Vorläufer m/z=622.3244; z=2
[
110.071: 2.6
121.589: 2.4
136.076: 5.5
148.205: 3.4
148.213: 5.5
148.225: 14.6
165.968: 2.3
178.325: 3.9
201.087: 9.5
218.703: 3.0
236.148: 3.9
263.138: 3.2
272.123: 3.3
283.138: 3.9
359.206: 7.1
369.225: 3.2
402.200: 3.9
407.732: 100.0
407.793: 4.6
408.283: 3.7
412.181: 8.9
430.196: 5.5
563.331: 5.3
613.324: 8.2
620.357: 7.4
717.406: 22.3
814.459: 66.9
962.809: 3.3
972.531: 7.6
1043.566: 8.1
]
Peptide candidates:
1. AEAGTPPGPPPPR 0.99
Molecular formula: C55H86N16O17
Monoisotopic mass: 1242.6357 Da
Mass error: -1.2 ppm
Explained intensity: 80%
Backbone bonds with an ion: 7 of 12
Measured neutral mass: 1242.634 Da
Fragment matches:
[
110.071: 2.6 <unassigned>
121.589: 2.4 <unassigned>
136.076: 5.5 <unassigned>
148.205: 3.4 <unassigned>
148.213: 5.5 <unassigned>
148.225: 14.6 <unassigned>
165.968: 2.3 <unassigned>
178.325: 3.9 <unassigned>
201.087: 9.5 <b2>
218.703: 3.0 <unassigned>
236.148: 3.9 <unassigned>
263.138: 3.2 <unassigned>
272.123: 3.3 <b3>
283.138: 3.9 <unassigned>
359.206: 7.1 <y7(2+)>
369.225: 3.2 <y3>
402.200: 3.9 <a5>
407.732: 100.0 <y8(2+)>
407.793: 4.6 <unassigned>
408.283: 3.7 <unassigned>
412.181: 8.9 <b5-H2O>
430.196: 5.5 <b5>
563.331: 5.3 <y5>
613.324: 8.2 <precursor-H2O(2+)>
620.357: 7.4 <y6>
717.406: 22.3 <y7>
814.459: 66.9 <y8>
962.809: 3.3 <unassigned>
972.531: 7.6 <y10>
1043.566: 8.1 <y11>
]

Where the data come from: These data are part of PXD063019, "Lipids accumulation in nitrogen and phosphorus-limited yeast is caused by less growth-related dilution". The study's record names Yarrowia lipolytica and Rhodotorula toruloides. Cryomilled cells lysed in SDS, reduced, NEM-alkylated, methanol-chloroform precipitated, UPS2 spiked, LysC/trypsin digested, medium-pH reverse-phase fractionated into 24 fractions; label-free DDA on nLC-1200 with Orbitrap Fusion Lumos, 90-min gradient. Sample details: strain: IFO0880; material: cells; method: label-free data-dependent acquisition, Orbitrap Fusion Lumos. Cleaved with trypsin. Fragmentation method: HCD.